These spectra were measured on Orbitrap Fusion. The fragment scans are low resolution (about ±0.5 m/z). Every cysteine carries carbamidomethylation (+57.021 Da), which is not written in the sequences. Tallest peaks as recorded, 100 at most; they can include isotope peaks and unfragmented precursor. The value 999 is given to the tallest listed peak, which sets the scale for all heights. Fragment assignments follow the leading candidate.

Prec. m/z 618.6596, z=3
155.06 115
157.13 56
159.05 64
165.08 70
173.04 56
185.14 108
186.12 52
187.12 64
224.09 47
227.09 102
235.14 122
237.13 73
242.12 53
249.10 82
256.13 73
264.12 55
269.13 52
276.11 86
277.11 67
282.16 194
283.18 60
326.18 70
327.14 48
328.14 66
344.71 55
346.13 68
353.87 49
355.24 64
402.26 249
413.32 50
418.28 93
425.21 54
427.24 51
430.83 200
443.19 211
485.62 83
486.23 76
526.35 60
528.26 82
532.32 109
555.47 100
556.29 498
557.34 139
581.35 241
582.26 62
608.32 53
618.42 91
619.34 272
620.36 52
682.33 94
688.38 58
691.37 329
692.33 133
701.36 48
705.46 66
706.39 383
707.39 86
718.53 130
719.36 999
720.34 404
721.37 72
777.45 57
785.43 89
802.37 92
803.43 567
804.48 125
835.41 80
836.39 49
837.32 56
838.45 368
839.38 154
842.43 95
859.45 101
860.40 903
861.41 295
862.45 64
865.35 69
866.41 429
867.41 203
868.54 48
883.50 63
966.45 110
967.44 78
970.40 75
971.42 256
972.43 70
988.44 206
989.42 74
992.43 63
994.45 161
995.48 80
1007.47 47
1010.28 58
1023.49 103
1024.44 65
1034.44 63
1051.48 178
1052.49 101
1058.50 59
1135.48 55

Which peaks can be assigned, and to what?
185.14 → y1 +R[Label:13C(6)15N(4)]
282.16 → y2 +P
418.28 → y3 +K[Label:13C(6)15N(2)]
532.32 → y4 +N
706.39 → y6 +SS
803.43 → y7 +P
402.26 → y7++
860.40 → y8 +G
430.83 → y8++
988.44 → y9 +Q
1135.48 → y10 +F
443.19 → b3 +R[Label:13C(6)15N(4)]FE
556.29 → b4 +L
719.36 → b5 +Y
866.41 → b6 +F
994.45 → b7 +Q
1051.48 → b8 +G
526.35 → b8++
264.12 → y2-H2O
688.38 → y6-H2O
785.43 → y7-H2O
842.43 → y8-H2O
425.21 → b3-H2O
701.36 → b5-H2O
1034.44 → b8-NH3
528.26 → a4
691.37 → a5
838.45 → a6
835.41 → b14++ or y14-H2O++
557.34 → b4 13C
707.39 → y6 13C
720.34 → b5 13C
804.48 → y7 13C
861.41 → y8 13C
867.41 → b6 13C
989.42 → y9 13C
995.48 → b7 13C
1052.49 → b8 13C

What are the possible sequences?
R[Label:13C(6)15N(4)]FELYFQGPSSNK[Label:13C(6)15N(2)]PR[Label:13C(6)15N(4)] (firm)

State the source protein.
DNA replication licensing factor MCM7 (MCM7, P33993), residues 133 to 147.